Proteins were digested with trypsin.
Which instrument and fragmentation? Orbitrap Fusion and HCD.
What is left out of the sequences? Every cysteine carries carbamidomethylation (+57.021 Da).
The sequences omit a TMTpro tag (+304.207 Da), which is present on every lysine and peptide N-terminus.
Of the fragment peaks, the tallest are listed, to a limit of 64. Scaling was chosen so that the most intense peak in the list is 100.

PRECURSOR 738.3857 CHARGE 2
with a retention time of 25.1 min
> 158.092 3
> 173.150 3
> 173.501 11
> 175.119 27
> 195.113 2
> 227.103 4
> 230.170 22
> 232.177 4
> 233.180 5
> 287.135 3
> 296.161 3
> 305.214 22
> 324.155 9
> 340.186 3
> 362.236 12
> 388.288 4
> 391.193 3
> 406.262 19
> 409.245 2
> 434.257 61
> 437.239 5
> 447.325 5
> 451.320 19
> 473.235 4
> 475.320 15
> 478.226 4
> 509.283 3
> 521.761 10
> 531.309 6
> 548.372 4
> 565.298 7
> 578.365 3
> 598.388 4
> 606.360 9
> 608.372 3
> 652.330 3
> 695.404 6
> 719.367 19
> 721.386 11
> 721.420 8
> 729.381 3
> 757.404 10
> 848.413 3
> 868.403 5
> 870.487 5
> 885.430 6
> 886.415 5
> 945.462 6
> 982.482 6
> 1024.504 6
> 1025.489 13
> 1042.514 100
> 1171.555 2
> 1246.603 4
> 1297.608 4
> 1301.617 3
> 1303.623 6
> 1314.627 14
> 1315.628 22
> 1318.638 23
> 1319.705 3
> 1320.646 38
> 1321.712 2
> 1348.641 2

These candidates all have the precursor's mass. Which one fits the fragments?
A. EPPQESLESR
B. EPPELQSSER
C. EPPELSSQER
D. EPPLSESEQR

B, namely EPPELQSSER.

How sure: 99%
Peak annotations: 175.119 y1, 391.193 y3, 478.226 y4, 719.367 y6, 848.413 y7, 945.462 y8, 473.235 y8^2, 1042.514 y9, 521.761 y9^2, 434.257 b1, 531.309 b2, 757.404 b4, 870.487 b5, 158.092 y1-NH3, 287.135 y2-NH3, 1024.504 y9-H2O, 1025.489 y9-NH3, 406.262 a1, 729.381 precursor-H2O^2, 195.113 PP internal, 227.103 PE internal, 324.155 PPE internal, 340.186 PEL internal, 437.239 PPEL internal, 565.298 PPELQ internal, 652.330 PPELQS internal, 305.214 intact tag